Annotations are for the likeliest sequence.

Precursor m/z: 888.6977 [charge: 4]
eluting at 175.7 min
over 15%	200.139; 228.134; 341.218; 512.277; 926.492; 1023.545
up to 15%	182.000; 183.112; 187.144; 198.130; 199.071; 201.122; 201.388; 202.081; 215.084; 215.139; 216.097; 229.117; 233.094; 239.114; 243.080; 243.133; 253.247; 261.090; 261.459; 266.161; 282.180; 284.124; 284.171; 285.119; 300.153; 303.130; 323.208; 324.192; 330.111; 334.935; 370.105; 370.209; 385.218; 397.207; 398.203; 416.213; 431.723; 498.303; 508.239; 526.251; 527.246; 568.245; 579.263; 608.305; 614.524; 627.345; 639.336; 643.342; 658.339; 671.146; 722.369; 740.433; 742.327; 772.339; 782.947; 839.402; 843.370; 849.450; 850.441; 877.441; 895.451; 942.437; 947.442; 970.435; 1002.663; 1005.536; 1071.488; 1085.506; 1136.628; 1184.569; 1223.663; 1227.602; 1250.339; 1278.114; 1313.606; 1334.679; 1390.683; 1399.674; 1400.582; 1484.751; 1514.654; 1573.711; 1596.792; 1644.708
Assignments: y(2) = 284.171, y(3) = 385.218, y(4) = 498.303, y(5) = 627.345, y(6) = 740.433, y(8) = 926.492, y(9) = 1023.545, y(9)++ = 512.277, y(10) = 1136.628, y(11) = 1223.663, b(2) = 228.134, b(3) = 341.218, b(6) = 643.342, y(2)-H2O = 266.161, y(9)-H2O = 1005.536, b(3)-H2O = 323.208, b(3)-NH3 = 324.192, a(2) = 200.139, internal-LS-H2O = 183.112, internal-TI-CO = 187.144, internal-LS = 201.122, internal-SN = 202.081, internal-TI = 215.139, internal-NT = 216.097, internal-VE = 229.117, internal-EM-CO = 233.094, internal-TH = 239.114, internal-EM-H2O = 243.080, internal-IE = 243.133, internal-EM = 261.090, internal-PGE = 284.124, internal-SNT-H2O = 285.119, internal-AVE = 300.153, internal-SNT = 303.130, internal-LPGE = 397.207, internal-LSNT = 416.213, internal-PGELE = 526.251, internal-PGELEL = 639.336
Best match: NLLSNTIEITSQNHGFAVEMESLPGELELTHK
P(correct): 90%
Not ruled out: none close
Chemical formula: C154H247N41O53S | Calculated mass: 3550.7614 Da | Backbone bonds with an ion: 12 of 31 | Protein: Carbamoyl phosphate synthase small chain (carA, Q8KGA2) | Protein positions: 286-317 | Neutral mass: 3550.762 Da | Order not shown by the fragments: N1-L2, S4-T6, I7-E21, G25-E26, H31-K32

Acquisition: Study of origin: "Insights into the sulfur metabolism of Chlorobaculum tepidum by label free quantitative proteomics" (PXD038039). This one is from Chlorobaculum tepidum TLS. enzyme=trypsin. Acquired with HCD fragmentation.